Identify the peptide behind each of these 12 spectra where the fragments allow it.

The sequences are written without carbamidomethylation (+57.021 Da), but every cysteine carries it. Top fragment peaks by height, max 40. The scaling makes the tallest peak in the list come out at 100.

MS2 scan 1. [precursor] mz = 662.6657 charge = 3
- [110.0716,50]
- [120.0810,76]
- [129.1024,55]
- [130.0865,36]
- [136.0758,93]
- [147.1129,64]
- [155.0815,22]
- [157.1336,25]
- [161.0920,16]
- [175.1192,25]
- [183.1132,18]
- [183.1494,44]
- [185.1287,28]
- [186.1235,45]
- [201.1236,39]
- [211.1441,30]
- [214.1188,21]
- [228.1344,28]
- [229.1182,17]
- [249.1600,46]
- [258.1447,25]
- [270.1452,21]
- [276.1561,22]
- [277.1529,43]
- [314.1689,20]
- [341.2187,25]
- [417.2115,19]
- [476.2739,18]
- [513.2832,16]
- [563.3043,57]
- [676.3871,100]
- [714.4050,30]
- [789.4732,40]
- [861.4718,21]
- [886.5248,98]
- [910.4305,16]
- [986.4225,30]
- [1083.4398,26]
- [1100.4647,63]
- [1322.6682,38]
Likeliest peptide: YIVHNDEN(deam)NPLLSSLEK (confidence 0.70); else YIVHN(deam)DENNPLLSSLEK (confidence 0.25)
Positional isomers that this scan does not fully resolve.
Protein: ADP-dependent glucokinase (LOC118267510, A0A2H1VZG5) | Protein's organism: Spodoptera frugiperda | Precursor neutral mass: 1984.975 Da
Labelled peaks for the leading candidate: y1 (147.11); y2 (276.16); y4 (476.27); y5 (563.30); y6 (676.39); y7 (789.47); y8 (886.52); b2 (277.15); b4 (513.28); b5^2+ (314.17); b8 (986.42); b9 (1100.46); y1-18 (129.10); y1-17 (130.09); y2-18 (258.14); b9-17 (1083.44); a2 (249.16); internal LS-18 (183.11); internal PL-28 (183.15); internal LS (201.12); internal PL (211.14); Imm-H (110.07); Imm-Y (136.08)

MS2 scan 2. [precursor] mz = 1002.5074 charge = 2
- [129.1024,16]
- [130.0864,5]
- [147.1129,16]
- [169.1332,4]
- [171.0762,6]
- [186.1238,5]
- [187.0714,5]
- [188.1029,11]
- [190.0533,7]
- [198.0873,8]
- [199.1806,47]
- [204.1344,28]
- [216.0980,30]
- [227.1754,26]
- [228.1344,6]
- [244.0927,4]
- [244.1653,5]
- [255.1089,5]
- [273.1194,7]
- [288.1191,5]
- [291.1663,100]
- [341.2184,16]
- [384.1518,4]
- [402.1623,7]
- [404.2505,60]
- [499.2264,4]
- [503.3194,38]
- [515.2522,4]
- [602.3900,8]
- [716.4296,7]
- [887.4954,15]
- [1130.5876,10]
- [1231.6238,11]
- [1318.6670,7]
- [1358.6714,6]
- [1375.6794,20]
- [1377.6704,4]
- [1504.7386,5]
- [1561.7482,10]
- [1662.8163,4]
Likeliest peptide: LINTGEGSTENGNNVVISGK isolated at M+1 (confidence 0.99)
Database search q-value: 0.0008 | Precursor neutral mass: 2003.000 Da (M+1 peak)
Labelled peaks: y1 (147.11); y2 (204.13); y3 (291.17); y4 (404.25); y5 (503.32); y6 (602.39); y7 (716.43); y9 (887.50); y11 (1130.59); y12 (1231.62); y13 (1318.67); y14 (1375.68); y16 (1561.75); b2 (227.18); b3 (341.22); y1-18 (129.10); y1-17 (130.09); y2-18 (186.12); a2 (199.18); internal GE (187.07); internal NT-28 (188.10); internal NT-18 (198.09); internal NT (216.10); internal IN (228.13); internal EN (244.09); internal NTG-18 (255.11); internal NTG (273.12); internal TGE (288.12); internal NTGE (402.16)

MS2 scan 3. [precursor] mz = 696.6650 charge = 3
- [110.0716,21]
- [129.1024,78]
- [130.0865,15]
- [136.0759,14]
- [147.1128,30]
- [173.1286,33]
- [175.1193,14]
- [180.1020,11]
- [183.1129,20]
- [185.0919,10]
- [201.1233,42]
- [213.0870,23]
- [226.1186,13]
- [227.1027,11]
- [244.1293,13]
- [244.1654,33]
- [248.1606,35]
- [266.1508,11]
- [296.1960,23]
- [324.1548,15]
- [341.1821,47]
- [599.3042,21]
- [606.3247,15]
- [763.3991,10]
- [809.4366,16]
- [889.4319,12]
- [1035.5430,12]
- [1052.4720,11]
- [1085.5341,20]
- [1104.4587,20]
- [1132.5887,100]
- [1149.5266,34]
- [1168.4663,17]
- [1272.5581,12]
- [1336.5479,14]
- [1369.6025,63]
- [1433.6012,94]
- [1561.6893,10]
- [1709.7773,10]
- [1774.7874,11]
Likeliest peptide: ISLPDKPPAPTM(ox)ENGCDTK isolated at M+1 (confidence 0.90)
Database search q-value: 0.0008 | Precursor neutral mass: 2086.973 Da (M+1 peak)
Labelled peaks: y1 (147.11); y2 (248.16); y10 (1168.47); y12 (1336.55); y13 (1433.60); y14 (1561.69); b2 (201.12); y1-18 (129.10); y1-17 (130.09); y10-64 (1104.46); y12-64 (1272.56); y13-64 (1369.60); y16-64 (1709.78); b2-18 (183.11); b3-18 (296.20); a2 (173.13); internal PPA (266.15); internal PDK (341.18); internal PDKPPA (606.32)

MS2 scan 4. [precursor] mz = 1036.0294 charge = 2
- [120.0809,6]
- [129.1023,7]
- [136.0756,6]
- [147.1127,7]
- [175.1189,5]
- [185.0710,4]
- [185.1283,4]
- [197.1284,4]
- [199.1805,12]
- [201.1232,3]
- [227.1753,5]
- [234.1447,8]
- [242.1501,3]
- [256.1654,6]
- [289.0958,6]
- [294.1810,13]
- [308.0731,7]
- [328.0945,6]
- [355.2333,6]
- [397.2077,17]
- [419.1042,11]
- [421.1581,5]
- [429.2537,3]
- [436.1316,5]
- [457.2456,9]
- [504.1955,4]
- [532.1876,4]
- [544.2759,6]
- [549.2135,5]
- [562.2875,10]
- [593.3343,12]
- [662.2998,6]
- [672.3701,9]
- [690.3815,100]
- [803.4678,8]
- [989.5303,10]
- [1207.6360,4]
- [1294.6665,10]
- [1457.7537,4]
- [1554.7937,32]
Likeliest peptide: LIQCM(ox)ISAFGELPPVYSK isolated at M+2 (confidence 0.90)
Precursor neutral mass: 2070.044 Da (M+2 peak)
Labelled peaks: y1 (147.11); y2 (234.14); y3 (397.21); y5 (593.33); y6 (690.38); y7 (803.47); y9 (989.53); y11 (1207.64); y12 (1294.67); y14 (1554.79); b2 (227.18); b3 (355.23); b5 (662.30); y1-18 (129.10); y6-18 (672.37); a2 (199.18); internal PV (197.13); internal IS (201.12); internal IQ (242.15); internal QC (289.10); internal PPV (294.18); internal CM(ox) (308.07); internal CM(ox)I (421.16); internal QCM(ox) (436.13); internal PPVY (457.25); internal PPVYS (544.28); internal IQCM(ox) (549.21); Imm-F (120.08); Imm-Y (136.08)

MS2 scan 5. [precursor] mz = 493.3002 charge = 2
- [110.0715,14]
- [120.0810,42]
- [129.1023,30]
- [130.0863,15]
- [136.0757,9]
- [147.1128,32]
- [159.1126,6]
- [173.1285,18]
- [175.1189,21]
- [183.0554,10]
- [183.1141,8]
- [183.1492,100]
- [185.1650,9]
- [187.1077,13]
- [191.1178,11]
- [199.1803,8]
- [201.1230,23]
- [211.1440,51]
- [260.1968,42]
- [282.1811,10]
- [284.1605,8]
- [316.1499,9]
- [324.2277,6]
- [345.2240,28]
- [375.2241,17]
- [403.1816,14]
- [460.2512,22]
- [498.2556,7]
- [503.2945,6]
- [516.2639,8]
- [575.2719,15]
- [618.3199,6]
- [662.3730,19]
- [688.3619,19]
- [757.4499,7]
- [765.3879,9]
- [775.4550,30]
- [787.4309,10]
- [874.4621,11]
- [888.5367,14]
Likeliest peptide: PLLSTVDLK (confidence 0.99)
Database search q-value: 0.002 | Protein: Uncharacterized protein LOC118276642 (LOC118276642, A0A9R0DYB3) | Protein's organism: Spodoptera frugiperda | Precursor neutral mass: 984.586 Da
Labelled peaks: y1 (147.11); y2 (260.20); y3 (375.22); y6 (662.37); y7 (775.46); y8 (888.54); b2 (211.14); b3 (324.23); y1-18 (129.10); y1-17 (130.09); y7-18 (757.45); a2 (183.15); internal LS-28 (173.13); internal LS-18 (183.11); internal LS (201.12); internal TVD (316.15); internal STVD (403.18)

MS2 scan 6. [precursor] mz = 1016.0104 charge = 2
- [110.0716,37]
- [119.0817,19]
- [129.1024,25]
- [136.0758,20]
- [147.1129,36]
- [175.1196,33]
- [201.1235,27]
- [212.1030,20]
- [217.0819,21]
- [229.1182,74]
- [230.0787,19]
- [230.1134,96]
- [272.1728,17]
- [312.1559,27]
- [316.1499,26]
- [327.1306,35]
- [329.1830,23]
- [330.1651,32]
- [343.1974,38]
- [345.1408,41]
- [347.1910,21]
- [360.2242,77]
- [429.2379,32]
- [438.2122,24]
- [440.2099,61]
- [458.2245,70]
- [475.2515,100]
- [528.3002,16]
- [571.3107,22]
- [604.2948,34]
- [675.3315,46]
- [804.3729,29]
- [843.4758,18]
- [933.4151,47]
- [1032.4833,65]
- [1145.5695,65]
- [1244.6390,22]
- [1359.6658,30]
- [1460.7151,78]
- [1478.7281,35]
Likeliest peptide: LDTQITDVIVEEAEN(deam)NVK (confidence 0.98)
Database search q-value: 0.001 | Precursor neutral mass: 2030.006 Da
Labelled peaks: y1 (147.11); y3 (360.22); y4 (475.25); y5 (604.29); y6 (675.33); y7 (804.37); y8 (933.42); y9 (1032.48); y10 (1145.57); y11 (1244.64); y12 (1359.67); y13 (1460.72); b2 (229.12); b3 (330.17); b4 (458.22); b5 (571.31); y1-18 (129.10); y3-17 (343.20); b3-18 (312.16); b4-18 (440.21); a2 (201.12); internal TQ-18 (212.10); internal DT (217.08); internal N(deam)N (230.08); internal TQ (230.11); internal TDV (316.15); internal DTQ-18 (327.13); internal DTQ (345.14); internal ITDV (429.24)

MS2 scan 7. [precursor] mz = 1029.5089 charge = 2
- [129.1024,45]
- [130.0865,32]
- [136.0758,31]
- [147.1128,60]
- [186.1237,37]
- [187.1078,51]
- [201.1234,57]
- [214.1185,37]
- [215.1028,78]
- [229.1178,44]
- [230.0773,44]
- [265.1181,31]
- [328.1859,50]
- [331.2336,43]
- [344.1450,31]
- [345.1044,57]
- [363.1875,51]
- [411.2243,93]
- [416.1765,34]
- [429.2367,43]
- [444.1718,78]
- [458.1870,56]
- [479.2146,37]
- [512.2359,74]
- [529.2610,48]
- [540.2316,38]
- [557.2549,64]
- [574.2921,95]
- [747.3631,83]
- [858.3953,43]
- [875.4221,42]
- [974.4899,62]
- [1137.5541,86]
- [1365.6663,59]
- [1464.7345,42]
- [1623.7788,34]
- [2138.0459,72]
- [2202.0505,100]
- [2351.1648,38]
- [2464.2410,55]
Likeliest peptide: DVITYVDIYVQGNNVTDK isolated at M+2 (confidence 0.90)
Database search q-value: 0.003 | Precursor neutral mass: 2057.003 Da (M+2 peak)
Labelled peaks: y1 (147.11); y3 (363.19); y7 (747.36); y8 (875.42); y9 (974.49); y10 (1137.55); y12 (1365.67); y13 (1464.73); b2 (215.10); b3 (328.19); b4 (429.24); y1-18 (129.10); y1-17 (130.09); y8-17 (858.40); b4-18 (411.22); b5-18 (574.29); a2 (187.11); internal NV-28 (186.12); internal VT (201.12); internal NV (214.12); internal DI (229.12); internal TY (265.12); internal TYVD (479.21); Imm-Y (136.08)

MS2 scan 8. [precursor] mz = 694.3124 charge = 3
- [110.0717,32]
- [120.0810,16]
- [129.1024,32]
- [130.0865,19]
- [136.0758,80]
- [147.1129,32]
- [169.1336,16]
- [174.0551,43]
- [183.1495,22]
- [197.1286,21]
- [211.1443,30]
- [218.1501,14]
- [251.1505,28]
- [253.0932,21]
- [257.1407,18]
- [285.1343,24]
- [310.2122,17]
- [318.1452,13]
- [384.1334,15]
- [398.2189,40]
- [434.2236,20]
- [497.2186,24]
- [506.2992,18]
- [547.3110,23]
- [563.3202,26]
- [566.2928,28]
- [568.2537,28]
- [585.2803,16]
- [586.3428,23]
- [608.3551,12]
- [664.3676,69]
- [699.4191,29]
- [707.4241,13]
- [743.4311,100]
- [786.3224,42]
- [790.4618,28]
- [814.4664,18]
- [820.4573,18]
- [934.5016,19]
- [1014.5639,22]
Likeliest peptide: HDMLAW(diox)VNDCLQSNFAK (confidence 0.90)
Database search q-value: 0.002 | Precursor neutral mass: 2079.915 Da
Labelled peaks: y1 (147.11); y2 (218.15); y5 (566.29); b2 (253.09); b3 (384.13); b4 (497.22); b5 (568.25); b6 (786.32); y1-18 (129.10); y1-17 (130.09); Imm-H (110.07); Imm-F (120.08)

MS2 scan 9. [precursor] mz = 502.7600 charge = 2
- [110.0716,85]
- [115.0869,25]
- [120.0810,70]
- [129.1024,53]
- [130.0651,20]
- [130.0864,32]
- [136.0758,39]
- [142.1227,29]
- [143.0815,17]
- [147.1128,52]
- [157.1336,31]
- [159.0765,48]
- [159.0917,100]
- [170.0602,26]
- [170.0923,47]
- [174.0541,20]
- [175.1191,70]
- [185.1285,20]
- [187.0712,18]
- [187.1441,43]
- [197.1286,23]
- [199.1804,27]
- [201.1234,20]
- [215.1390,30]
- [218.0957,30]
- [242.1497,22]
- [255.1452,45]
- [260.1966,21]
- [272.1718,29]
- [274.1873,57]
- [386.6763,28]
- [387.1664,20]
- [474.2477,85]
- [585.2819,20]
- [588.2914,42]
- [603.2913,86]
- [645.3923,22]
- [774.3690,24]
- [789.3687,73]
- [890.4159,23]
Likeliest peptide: LTWEAMPR isolated at M+1 (confidence 0.90)
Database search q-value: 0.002 | Precursor neutral mass: 1003.505 Da (M+1 peak)
Labelled peaks: y1 (175.12); y2 (272.17); y4 (474.25); y5 (603.29); y6 (789.37); y7 (890.42); b2 (215.14); y2-17 (255.15); y5-18 (585.28); y6-17^2+ (386.68); b2-18 (197.13); a2 (187.14); internal WEA (387.17); Imm-W (159.09)

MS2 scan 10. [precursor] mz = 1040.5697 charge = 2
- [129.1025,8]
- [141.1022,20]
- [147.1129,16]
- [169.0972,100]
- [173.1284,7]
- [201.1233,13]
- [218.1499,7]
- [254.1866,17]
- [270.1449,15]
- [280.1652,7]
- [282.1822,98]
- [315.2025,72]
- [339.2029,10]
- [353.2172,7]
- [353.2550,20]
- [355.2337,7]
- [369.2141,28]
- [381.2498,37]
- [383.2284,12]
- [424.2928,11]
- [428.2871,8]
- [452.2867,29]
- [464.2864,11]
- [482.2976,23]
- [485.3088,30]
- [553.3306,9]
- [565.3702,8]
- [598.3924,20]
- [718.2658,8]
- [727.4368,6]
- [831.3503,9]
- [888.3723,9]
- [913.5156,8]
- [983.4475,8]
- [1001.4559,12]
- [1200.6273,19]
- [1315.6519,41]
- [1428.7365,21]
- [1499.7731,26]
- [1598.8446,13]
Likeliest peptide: VTPAIVALN(deam)GTEWEIGLPAK (confidence 0.99)
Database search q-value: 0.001 | Precursor neutral mass: 2079.125 Da
Labelled peaks: y1 (147.11); y2 (218.15); y3 (315.20); y4 (428.29); y5 (485.31); y6 (598.39); y7 (727.44); y8 (913.52); y11 (1200.63); y12 (1315.65); y13 (1428.74); y14 (1499.77); y15 (1598.84); b2 (201.12); b4 (369.21); b5 (482.30); y1-18 (129.10); b3-18 (280.17); b5-18 (464.29); a2 (173.13); internal PA-28 (141.10); internal PA (169.10); internal TPA (270.14); internal PAI (282.18); internal GLPA (339.20); internal AIVA (355.23); internal PAIV (381.25); internal TPAI (383.23); internal PAIVA (452.29); internal PAIVAL (565.37)

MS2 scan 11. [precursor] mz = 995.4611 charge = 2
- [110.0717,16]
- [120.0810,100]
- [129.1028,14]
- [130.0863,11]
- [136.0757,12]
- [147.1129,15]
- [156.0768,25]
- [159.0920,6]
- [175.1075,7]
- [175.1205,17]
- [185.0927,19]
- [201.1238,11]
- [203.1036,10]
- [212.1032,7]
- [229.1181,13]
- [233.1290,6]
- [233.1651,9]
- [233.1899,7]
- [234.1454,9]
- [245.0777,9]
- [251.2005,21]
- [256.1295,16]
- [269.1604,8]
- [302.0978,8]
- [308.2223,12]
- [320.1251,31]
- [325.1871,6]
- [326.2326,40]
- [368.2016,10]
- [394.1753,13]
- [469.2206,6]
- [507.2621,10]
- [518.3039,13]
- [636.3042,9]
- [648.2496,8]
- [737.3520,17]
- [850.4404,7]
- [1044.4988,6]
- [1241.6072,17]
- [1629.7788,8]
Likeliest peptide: TTADDSGVYDLLTELCSK isolated at M+2 (confidence 0.99)
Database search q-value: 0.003 | Precursor neutral mass: 1988.908 Da (M+2 peak)
Labelled peaks: y1 (147.11); y2 (234.15); y3 (394.18); y4 (507.26); y5 (636.30); y6 (737.35); y7 (850.44); y10 (1241.61); b2 (203.10); b7 (648.25); y1-18 (129.10); y1-17 (130.09); b2-18 (185.09); b3-18 (256.13); a2 (175.11); internal ADD (302.10); Imm-Y (136.08)

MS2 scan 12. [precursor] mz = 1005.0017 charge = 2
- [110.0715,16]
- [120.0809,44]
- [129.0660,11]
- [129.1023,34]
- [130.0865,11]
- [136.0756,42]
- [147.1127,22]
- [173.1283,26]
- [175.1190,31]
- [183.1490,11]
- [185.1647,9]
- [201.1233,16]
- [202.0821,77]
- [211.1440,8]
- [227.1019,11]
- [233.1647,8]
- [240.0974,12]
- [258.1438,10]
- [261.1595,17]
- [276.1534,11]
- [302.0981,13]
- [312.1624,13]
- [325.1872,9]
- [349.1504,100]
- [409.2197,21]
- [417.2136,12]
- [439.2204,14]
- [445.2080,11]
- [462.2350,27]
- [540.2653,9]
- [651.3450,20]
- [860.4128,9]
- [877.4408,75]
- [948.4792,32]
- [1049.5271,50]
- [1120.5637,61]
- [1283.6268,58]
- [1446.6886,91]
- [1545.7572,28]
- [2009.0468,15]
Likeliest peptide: SNFLVYYATAPELEAYR isolated at M+2 (confidence 0.99)
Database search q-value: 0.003 | Precursor neutral mass: 2007.989 Da (M+2 peak)
Labelled peaks: y1 (175.12); y3 (409.22); y5 (651.35); y7 (877.44); y8 (948.48); y9 (1049.53); y10 (1120.56); y11 (1283.63); y12 (1446.69); y13 (1545.76); b2 (202.08); b3 (349.15); b4 (462.24); y7-17 (860.41); b4-17 (445.21); internal PE (227.10); internal FL-28 (233.16); internal FL (261.16); internal PELEA (540.27); Imm-F (120.08); Imm-Y (136.08)

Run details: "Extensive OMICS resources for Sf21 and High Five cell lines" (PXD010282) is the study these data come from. The study covers Spodoptera frugiperda and Trichoplusia ni. The digest was prepared with trypsin. Fragments with a clear isotope pattern were recalculated as singly charged ions.